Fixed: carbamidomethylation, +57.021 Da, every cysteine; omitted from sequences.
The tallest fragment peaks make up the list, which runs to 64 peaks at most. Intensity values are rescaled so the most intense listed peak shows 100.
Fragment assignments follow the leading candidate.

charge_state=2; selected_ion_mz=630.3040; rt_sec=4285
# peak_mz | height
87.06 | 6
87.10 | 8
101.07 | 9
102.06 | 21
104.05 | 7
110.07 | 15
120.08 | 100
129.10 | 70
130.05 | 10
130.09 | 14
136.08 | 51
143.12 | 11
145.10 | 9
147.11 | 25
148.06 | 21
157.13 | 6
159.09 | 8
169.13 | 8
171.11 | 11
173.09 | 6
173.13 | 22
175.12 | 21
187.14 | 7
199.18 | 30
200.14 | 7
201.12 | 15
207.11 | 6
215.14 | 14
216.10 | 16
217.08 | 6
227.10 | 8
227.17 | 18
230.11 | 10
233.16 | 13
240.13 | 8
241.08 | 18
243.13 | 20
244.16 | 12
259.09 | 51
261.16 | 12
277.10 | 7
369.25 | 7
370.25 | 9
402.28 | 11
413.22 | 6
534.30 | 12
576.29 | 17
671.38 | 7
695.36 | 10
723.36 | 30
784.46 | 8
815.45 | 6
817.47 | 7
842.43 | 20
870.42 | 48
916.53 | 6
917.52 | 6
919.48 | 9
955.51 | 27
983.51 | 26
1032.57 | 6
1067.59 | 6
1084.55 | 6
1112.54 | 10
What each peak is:
148.06 y1
277.10 y2
413.22 b4
576.29 b5
723.36 b6
870.42 b7
983.51 b8
1112.54 b9
130.05 y1-H2O
259.09 y2-H2O
695.36 a6
842.43 a7
955.51 a8
1084.55 a9
101.07 immonium Q
102.06 immonium E
120.08 immonium F
136.08 immonium Y
What it could be:
  RAGQYFFLEE (prob. 99%)
Chemical formula: C59H82N14O17; Theoretical neutral mass: 1258.5982 Da; Error: -3.8 ppm; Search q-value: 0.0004; Source protein: ATP-binding cassette sub-family E member 1 (100124231, A0A7M7H9Z0); Position in protein: 599-608; Order not shown by the fragments: R1-Q4

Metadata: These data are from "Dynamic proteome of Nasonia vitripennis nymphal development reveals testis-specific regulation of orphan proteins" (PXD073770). In terms of species, the sample is from Nasonia vitripennis. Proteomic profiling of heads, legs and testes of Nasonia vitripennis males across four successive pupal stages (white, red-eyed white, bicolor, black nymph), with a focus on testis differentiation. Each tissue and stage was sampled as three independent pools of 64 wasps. The proteins had been digested by trypsin. The experiment used Q Exactive HF as its mass spectrometer.